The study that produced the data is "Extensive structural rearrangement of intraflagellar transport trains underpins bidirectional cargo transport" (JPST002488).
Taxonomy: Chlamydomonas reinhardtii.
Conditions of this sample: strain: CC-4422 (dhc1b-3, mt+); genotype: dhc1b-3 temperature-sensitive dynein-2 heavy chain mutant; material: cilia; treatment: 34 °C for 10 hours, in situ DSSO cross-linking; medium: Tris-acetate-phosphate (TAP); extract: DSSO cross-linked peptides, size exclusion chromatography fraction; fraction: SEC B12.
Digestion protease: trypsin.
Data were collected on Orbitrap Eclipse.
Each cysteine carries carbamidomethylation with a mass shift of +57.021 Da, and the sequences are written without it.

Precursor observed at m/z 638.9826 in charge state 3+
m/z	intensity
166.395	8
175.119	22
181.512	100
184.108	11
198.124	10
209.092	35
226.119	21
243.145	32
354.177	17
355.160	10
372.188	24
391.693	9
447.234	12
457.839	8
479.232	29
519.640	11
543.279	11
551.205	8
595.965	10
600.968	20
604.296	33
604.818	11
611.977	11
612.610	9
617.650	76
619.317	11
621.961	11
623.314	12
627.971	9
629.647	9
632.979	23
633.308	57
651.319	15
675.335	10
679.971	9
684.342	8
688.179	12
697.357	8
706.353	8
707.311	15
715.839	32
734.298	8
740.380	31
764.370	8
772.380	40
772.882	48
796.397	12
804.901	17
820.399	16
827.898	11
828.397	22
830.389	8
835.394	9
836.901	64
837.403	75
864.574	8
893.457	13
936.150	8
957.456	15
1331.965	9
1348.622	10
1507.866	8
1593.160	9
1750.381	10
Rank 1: NKEIESEKHLNAM(ox)AER, probability 99%
Modified residues: oxidation on M13; Calculated monoisotopic mass: 1913.9265 Da; Precursor error: -0.3 ppm; Share of listed intensity explained: 62%; Bond coverage: 11 of 15; Measured neutral mass: 1913.926 Da
Fragment annotation: 175.119: y1+; 707.311: y6+; 820.399: y7+; 957.456: y8+; 479.232: y8++; 543.279: y9++; 651.319: y11++; 715.839: y12++; 772.380: y13++; 836.901: y14++; 600.968: y15+++; 243.145: b2+; 372.188: b3+; 830.389: b7+; 604.818: b10++; 697.357: b12++; 893.457: y8-CH4SO+; 447.234: y8-CH4SO++; 619.317: y11-CH4SO++; 740.380: y13-CH4SO++; 804.901: y14-CH4SO++; 827.898: y14-H2O++; 226.119: b2-NH3+; 354.177: b3-H2O+; 355.160: b3-NH3+; 617.650: prec-CH4SO+++; 632.979: prec-H2O+++; 633.308: prec-NH3+++; 772.882: y13++ isotope; 837.403: y14++ isotope